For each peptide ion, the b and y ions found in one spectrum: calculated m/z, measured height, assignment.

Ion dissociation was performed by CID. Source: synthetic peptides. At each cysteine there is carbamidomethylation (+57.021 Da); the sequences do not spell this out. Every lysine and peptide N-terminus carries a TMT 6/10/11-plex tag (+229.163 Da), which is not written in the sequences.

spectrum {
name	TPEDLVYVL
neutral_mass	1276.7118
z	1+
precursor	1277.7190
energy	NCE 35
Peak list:
557.313 -> I=5 [b3]
672.340 -> I=54 [b4]
785.424 -> I=30 [b5]
884.493 -> I=61 [b6]
947.508 -> I=5 [y8]
1047.556 -> I=82 [b7]
1146.624 -> I=100 [b8]
}

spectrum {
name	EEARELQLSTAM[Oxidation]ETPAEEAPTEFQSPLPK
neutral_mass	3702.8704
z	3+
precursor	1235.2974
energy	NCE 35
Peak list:
376.276 -> I=6 [y1]
473.328 -> I=57 [y2]
488.255 -> I=6 [b2]
586.413 -> I=5 [y3]
599.835 -> I=2 [b8²⁺]
643.351 -> I=5 [b9²⁺]
683.465 -> I=36 [y4]
686.887 -> I=10 [y10²⁺]
693.875 -> I=5 [b10²⁺]
715.394 -> I=3 [b4]
722.406 -> I=2 [y11²⁺]
729.393 -> I=7 [b11²⁺]
770.497 -> I=40 [y5]
786.927 -> I=1 [y12²⁺]
802.911 -> I=5 [b12²⁺]
844.436 -> I=5 [b5]
867.432 -> I=19 [b13²⁺]
886.967 -> I=3 [y14²⁺]
898.556 -> I=12 [y6]
917.956 -> I=18 [b14²⁺]
935.493 -> I=24 [y15²⁺]
957.520 -> I=8 [b6]
966.483 -> I=1 [b15²⁺]
986.017 -> I=10 [y16²⁺]
1002.001 -> I=18 [b16²⁺]
1045.624 -> I=38 [y7]
1050.539 -> I=2 [y17²⁺]
1066.523 -> I=25 [b17²⁺]
1085.579 -> I=11 [b7]
1124.056 -> I=7 [y18²⁺]
1131.044 -> I=61 [b18²⁺]
1159.575 -> I=3 [y19²⁺]
1166.562 -> I=84 [b19²⁺]
1174.667 -> I=9 [y8]
1198.663 -> I=18 [b8]
1210.099 -> I=2 [y20²⁺]
1215.089 -> I=100 [b20²⁺]
1253.615 -> I=5 [y21²⁺]
1265.613 -> I=3 [b21²⁺]
1275.715 -> I=3 [y9]
1285.695 -> I=9 [b9]
1310.157 -> I=1 [y22²⁺]
1330.134 -> I=16 [b22²⁺]
1372.767 -> I=84 [y10]
1374.186 -> I=44 [y23²⁺]
1386.743 -> I=8 [b10]
1403.668 -> I=25 [b23²⁺]
1430.728 -> I=5 [y24²⁺]
1443.804 -> I=26 [y11]
1457.780 -> I=15 [b11]
1467.697 -> I=34 [b24²⁺]
1495.249 -> I=1 [y25²⁺]
1511.214 -> I=11 [b25²⁺]
1559.740 -> I=3 [b26²⁺]
1572.847 -> I=15 [y12]
1604.815 -> I=9 [b12]
1608.818 -> I=10 [y27²⁺]
1616.282 -> I=43 [b27²⁺]
1664.808 -> I=6 [b28²⁺]
1673.340 -> I=6 [y28²⁺]
1701.890 -> I=8 [y13]
1733.858 -> I=12 [b13]
1772.927 -> I=9 [y14]
1834.905 -> I=16 [b14]
1869.980 -> I=30 [y15]
1971.027 -> I=7 [y16]
}

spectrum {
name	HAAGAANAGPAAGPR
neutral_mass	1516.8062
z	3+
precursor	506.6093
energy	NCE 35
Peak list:
175.119 -> I=2 [y1]
255.155 -> I=1 [b3²⁺]
272.172 -> I=3 [y2]
283.666 -> I=5 [b4²⁺]
284.664 -> I=12 [y6²⁺]
313.174 -> I=3 [y7²⁺]
319.185 -> I=14 [b5²⁺]
329.193 -> I=15 [y3]
348.693 -> I=3 [y8²⁺]
354.703 -> I=21 [b6²⁺]
400.230 -> I=7 [y4]
405.714 -> I=12 [y9²⁺]
411.725 -> I=40 [b7²⁺]
438.266 -> I=5 [b2]
441.233 -> I=4 [y10²⁺]
447.243 -> I=100 [b8²⁺]
471.267 -> I=5 [y5]
475.754 -> I=42 [b9²⁺]
476.752 -> I=18 [y11²⁺]
559.799 -> I=9 [b11²⁺]
566.325 -> I=3 [b4]
568.320 -> I=33 [y6]
595.317 -> I=14 [b12²⁺]
623.828 -> I=7 [b13²⁺]
625.342 -> I=44 [y7]
637.362 -> I=5 [b5]
672.354 -> I=2 [b14²⁺]
696.379 -> I=15 [y8]
708.399 -> I=8 [b6]
810.422 -> I=11 [y9]
822.442 -> I=3 [b7]
893.479 -> I=2 [b8]
950.501 -> I=3 [b9]
}